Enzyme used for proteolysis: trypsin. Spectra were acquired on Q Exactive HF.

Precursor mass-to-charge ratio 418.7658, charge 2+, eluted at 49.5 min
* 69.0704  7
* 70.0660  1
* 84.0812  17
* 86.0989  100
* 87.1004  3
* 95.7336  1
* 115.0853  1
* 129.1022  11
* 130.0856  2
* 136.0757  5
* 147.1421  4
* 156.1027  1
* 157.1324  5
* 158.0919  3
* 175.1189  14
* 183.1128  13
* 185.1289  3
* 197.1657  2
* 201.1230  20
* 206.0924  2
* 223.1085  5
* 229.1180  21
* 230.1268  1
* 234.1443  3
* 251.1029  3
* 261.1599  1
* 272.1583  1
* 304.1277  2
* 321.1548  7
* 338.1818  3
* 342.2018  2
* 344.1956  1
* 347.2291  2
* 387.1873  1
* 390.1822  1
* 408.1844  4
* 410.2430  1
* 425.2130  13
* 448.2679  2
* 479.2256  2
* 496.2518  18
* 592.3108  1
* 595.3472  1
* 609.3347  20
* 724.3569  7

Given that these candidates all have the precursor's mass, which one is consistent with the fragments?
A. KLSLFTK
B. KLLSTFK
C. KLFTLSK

Answer: C, KLFTLSK. Match counts for b and y ions: 1 for A, 1 for B and 4 for C.

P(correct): 98%
Peak annotations: y(2) 234.1443; y(3) 347.2291; y(4) 448.2679; y(5) 595.3472; y(1)-H2O 129.1022; y(1)-NH3 130.0856; Imm-K-NH3 84.0812; Imm-L/I 86.0989
Further peaks fit a co-eluting peptide: IDLASYR [z=2] - y(1) 175.1189; b(2) 229.1180; y(2) 338.1818; b(3) 342.2018; y(3) 425.2130; y(4) 496.2518; y(5) 609.3347